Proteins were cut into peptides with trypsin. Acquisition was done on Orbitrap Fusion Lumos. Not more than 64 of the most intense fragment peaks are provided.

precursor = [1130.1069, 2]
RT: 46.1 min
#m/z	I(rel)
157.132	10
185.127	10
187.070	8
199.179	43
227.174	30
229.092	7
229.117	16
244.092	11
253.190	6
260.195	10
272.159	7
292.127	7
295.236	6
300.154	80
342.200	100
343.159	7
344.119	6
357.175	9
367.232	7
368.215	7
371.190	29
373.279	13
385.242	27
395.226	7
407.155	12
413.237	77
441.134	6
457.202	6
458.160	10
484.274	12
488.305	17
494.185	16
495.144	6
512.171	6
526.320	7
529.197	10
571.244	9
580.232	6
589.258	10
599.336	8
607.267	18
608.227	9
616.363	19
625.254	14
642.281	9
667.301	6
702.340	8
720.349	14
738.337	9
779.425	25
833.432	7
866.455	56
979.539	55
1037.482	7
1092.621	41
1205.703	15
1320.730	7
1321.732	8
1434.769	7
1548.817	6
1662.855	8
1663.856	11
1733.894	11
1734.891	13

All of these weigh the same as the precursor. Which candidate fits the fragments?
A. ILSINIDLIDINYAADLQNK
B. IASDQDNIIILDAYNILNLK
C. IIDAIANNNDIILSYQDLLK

Candidate C, IIDAIANNNDIILSYQDLLK. Per candidate, the matched b and y ions number 1 for A, 3 for B and 18 for C.

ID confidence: 99%
Interpreted peaks: y(2) 260.20; y(3) 373.28; y(4) 488.31; y(5) 616.36; y(6) 779.43; y(7) 866.46; y(8) 979.54; y(9) 1092.62; y(10) 1205.70; y(11) 1320.73; y(12) 1434.77; y(13) 1548.82; y(14) 1662.86; y(15) 1733.89; b(2) 227.17; b(3) 342.20; b(4) 413.24; b(5) 526.32; y(5)-NH3 599.34; b(4)-H2O 395.23; b(10)-NH3 1037.48; a(2) 199.18; a(4) 385.24; AI-CO internal 157.13; AI internal 185.13; DA internal 187.07; NN internal 229.09; ID internal 229.12; QD internal 244.09; YQ internal 292.13; IDA internal 300.15; NDI internal 343.16; NND internal 344.12; QDL internal 357.18; DAIA internal 371.19; YQD internal 407.16; NNDI internal 457.20; NNND internal 458.16; SYQD internal 494.19; y(11) isotope 1321.73; y(14) isotope 1663.86; y(15) isotope 1734.89